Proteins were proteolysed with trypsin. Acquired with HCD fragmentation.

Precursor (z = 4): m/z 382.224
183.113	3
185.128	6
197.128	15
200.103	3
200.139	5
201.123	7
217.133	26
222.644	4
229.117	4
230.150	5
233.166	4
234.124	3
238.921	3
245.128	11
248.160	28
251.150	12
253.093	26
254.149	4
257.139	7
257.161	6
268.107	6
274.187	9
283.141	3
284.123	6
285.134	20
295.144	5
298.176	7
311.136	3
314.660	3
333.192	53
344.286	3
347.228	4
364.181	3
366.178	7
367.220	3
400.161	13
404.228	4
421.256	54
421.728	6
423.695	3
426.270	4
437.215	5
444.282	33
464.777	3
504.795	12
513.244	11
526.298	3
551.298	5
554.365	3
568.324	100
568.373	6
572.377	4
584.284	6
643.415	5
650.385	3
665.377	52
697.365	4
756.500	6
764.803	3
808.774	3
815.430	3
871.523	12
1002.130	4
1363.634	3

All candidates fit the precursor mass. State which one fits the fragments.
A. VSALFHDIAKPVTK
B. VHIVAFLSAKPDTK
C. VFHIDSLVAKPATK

Answer: A

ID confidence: 99%
Assigned peaks: 444.28 -> y4; 248.16 -> y2; 504.80 -> y9++; 871.52 -> y8; 756.50 -> y7; 643.42 -> y6; 230.15 -> a3; 347.23 -> y3; 426.27 -> y4-H2O; 222.64 -> y4++; 572.38 -> y5; 554.37 -> y5-H2O